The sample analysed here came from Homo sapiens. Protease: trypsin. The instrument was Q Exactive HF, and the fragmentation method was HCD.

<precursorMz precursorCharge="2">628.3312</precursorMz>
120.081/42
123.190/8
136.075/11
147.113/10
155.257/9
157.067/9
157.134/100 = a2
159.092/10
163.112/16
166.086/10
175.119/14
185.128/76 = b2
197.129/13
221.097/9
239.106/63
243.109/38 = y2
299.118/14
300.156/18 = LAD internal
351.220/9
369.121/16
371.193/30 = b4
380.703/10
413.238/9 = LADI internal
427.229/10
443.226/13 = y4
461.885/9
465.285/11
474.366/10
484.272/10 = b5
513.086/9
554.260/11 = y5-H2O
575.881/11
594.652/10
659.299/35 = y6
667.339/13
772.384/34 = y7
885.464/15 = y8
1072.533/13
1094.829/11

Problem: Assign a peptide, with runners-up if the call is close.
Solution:
* ALADILSESLHS, 0.98